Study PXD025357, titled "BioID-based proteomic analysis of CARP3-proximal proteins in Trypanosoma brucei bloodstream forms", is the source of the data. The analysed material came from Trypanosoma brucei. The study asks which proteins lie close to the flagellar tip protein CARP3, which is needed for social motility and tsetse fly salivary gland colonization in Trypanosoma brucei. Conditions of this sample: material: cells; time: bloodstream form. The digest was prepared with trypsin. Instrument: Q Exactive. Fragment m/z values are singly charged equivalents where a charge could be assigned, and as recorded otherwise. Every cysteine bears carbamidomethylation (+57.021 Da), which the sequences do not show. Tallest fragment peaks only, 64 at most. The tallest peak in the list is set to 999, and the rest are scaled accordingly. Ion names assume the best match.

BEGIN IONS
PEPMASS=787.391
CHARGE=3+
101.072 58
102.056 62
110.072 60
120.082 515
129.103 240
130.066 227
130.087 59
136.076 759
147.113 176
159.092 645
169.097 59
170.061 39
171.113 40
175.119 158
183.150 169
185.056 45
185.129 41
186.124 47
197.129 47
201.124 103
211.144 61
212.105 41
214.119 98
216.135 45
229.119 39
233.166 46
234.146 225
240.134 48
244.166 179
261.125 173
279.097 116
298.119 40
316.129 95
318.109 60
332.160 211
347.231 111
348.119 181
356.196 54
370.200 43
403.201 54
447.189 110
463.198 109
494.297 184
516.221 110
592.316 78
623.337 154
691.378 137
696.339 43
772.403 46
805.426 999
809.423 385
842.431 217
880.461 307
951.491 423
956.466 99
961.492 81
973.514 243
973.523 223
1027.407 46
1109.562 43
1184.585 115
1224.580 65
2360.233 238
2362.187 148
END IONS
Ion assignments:
102.056,imm(E)
120.082,imm(F)
129.103,y1-H2O
130.087,y1-NH3
136.076,imm(Y)
147.113,y1
159.092,imm(W)
169.097,b2
183.150,int PL-CO
186.124,int VN-CO
201.124,int IS
211.144,int PL
212.105,int NP
214.119,int VN
216.135,y2-H2O
234.146,y2
279.097,int YD
298.119,int WE-H2O
316.129,int WE
332.160,int PAY
347.231,y3
447.189,int PAYD
463.198,int WEF
494.297,y4
592.316,b5
623.337,y5
691.378,b6
805.426,b7
809.423,y6
880.461,y7
951.491,y8
973.514,b9
1109.562,y10
1224.580,y11
Leading candidate: APLYFVNPAYDSAAAWEFISK (98%)
Intensity explained: 71%; Bond coverage: 15 of 20; Protein: phosphatidylinositol-3,5-bisphosphate 3-phosphatase (TB927.1.3300, Q4GYP3); Residues: 686-706; Stretches of unproven order: A1-P2, L3-F5, P8-A9, S12-A13